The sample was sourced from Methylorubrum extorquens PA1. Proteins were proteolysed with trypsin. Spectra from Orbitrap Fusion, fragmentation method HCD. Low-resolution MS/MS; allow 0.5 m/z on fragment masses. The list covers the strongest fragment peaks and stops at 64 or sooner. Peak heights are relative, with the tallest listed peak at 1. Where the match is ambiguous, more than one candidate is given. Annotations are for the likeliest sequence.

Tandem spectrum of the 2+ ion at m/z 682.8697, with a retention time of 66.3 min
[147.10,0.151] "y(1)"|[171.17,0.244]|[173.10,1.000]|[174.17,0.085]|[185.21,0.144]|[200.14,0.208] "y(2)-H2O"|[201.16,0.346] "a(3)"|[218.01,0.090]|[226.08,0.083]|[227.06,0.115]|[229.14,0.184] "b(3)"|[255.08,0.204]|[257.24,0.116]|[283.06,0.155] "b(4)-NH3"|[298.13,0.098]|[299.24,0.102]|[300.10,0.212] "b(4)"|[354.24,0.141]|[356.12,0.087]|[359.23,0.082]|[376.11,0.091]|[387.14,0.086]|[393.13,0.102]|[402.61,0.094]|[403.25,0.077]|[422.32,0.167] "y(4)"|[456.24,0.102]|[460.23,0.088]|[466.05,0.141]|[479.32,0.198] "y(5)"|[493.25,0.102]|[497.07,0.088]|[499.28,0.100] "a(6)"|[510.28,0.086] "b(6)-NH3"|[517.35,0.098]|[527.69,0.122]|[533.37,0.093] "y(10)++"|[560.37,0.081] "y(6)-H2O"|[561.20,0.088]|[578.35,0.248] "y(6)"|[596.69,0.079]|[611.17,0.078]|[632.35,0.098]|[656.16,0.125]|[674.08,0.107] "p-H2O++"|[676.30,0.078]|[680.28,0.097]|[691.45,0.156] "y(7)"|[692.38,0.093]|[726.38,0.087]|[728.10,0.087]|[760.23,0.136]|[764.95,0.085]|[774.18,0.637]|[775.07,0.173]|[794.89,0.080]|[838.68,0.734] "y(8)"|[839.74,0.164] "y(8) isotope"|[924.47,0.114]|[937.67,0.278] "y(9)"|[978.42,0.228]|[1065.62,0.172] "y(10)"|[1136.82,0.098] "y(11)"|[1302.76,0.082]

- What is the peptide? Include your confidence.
  1. GNGAQVFIVGGFAK	almost certain

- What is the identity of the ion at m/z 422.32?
  m/z 422.32, ion y(4), the last 4 residues (GFAK), charge 1+.

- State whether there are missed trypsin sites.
  No.

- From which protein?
  ABC transporter substrate-binding protein (BK022_06645, A0A1S1P7X0), residues 96 to 109; the same sequence is also encoded elsewhere (other genes: 1).

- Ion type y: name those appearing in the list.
  y1, y4, y5, y6, y7, y8, y9, y10 and y11.